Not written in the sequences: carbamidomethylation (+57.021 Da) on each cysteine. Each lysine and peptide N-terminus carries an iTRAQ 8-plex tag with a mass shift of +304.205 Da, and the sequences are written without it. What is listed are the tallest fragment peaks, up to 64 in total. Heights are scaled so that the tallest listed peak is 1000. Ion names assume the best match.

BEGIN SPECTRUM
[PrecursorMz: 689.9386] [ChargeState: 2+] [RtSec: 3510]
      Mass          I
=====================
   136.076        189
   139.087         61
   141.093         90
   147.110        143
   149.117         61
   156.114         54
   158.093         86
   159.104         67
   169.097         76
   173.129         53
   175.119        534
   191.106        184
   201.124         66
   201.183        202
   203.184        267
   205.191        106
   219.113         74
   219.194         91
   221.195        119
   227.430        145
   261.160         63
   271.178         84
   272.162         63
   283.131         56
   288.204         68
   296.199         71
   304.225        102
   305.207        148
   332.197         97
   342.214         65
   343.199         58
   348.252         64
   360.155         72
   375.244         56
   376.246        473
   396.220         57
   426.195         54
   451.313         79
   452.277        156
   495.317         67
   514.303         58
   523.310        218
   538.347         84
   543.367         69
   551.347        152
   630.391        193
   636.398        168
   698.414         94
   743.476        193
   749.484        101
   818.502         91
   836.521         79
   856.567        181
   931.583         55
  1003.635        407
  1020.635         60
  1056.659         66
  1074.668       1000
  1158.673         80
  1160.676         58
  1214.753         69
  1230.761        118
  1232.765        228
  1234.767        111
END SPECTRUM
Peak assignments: 175.119 (y1) | 288.204 (y2) | 543.367 (y5) | 630.391 (y6) | 743.476 (y7) | 856.567 (y8) | 1003.635 (y9) | 376.246 (b1) | 523.310 (b2) | 636.398 (b3) | 749.484 (b4) | 836.521 (b5) | 1020.635 (b7) | 158.093 (y1-NH3) | 271.178 (y2-NH3) | 342.214 (y3-NH3) | 818.502 (b5-H2O) | 931.583 (b6-H2O) | 348.252 (a1) | 495.317 (a2) | 272.162 (internal SLA) | 343.199 (internal SLAA)
Candidate: AFLLSLAALR (0.99)
Modified residues: only the fixed ones; Elemental formula: C58[13C]7H111N16[15N]O15; Calculated mass: 1377.8651 Da; Error: -1.8 ppm; Measured neutral mass: 1377.863 Da; Residues the ladder does not order: L6-A7

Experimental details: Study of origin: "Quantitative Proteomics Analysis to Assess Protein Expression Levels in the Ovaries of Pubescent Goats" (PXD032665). This sample is of Capra hircus origin. Conditions of this sample: strain: Anhui white goat; material: ovary; itraq mix: prepubertal and pubertal ovaries. Digestion protease: trypsin. Tandem mass spectra were obtained on Q Exactive HF.